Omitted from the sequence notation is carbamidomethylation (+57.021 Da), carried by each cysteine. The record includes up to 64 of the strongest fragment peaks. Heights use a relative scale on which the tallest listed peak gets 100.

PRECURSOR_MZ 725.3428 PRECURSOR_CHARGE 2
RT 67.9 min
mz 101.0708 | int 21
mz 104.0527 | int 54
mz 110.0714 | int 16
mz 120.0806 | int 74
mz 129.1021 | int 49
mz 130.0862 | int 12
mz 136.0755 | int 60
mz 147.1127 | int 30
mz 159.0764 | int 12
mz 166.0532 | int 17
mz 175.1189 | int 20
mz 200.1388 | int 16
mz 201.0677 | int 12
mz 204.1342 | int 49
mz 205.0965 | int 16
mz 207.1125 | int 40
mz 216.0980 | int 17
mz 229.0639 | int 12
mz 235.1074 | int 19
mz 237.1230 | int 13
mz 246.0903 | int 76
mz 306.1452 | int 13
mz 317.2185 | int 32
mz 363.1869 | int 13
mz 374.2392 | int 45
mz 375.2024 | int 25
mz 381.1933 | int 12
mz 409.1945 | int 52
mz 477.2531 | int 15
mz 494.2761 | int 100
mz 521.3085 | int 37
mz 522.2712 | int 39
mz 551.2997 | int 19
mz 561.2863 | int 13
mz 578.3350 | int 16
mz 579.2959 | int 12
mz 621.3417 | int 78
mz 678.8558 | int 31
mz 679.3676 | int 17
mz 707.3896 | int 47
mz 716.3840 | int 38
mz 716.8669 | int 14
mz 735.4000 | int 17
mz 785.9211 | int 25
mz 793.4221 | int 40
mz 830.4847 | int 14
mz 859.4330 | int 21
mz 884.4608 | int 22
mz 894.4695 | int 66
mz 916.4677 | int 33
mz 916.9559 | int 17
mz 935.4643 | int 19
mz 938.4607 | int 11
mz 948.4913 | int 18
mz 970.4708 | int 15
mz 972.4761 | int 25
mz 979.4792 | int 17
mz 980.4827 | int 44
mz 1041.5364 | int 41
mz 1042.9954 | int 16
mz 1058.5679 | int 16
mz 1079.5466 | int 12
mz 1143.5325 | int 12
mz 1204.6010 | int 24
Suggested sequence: MNYFTGGYQGALK
How sure: 0.98
Modifications: none
Chemical formula: C66H96N16O19S
Mass error: -3.3 ppm
Explained intensity: 32%
Neutral mass: 1448.671 Da
Explained peaks:
- y1, 147.1127
- y8, 793.4221
- y9, 894.4695
- y10, 1041.5364
- y11, 1204.6010
- b2, 246.0903
- y1-H2O, 129.1021
- y1-NH3, 130.0862
- b2-NH3, 229.0639
- int(TGG), 216.0980
- int(FTG), 306.1452
- immonium Q, 101.0708
- immonium M, 104.0527
- immonium F, 120.0806
- immonium Y, 136.0755

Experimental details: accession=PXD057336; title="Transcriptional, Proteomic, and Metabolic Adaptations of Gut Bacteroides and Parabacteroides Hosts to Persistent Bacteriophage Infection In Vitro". Digestion enzyme: trypsin. The spectra come from Orbitrap Exploris 480, and fragmentation was by HCD.